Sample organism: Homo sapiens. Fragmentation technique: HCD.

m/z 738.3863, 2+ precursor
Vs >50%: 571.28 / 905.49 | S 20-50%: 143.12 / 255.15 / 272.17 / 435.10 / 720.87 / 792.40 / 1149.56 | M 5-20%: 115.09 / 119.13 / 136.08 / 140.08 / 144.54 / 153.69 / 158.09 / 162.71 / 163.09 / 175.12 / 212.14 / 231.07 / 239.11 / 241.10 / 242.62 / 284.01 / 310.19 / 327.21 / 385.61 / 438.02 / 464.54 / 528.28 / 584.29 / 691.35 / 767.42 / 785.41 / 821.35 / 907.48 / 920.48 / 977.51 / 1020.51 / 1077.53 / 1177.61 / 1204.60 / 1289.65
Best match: GIREDITYQQPR
Conf.: 0.99
Chemical formula: C63H102N20O21; Precursor error: +3.5 ppm; Explained intensity: 63%; Bond coverage: 8 of 11; Neutral mass: 1474.758 Da
Annotated peaks: 905.49: y(7) | 571.28: b(5) | 1149.56: y(9) | 792.40: y(6) | 272.17: y(2) | 143.12: a(2) | 255.15: y(2)-NH3 | 1020.51: y(8) | 785.41: b(7) | 1204.60: b(10) | 136.08: imm. Y | 691.35: y(5) | 310.19: b(3)-NH3 | 327.21: b(3) | 528.28: y(4) | 175.12: y(1) | 158.09: y(1)-NH3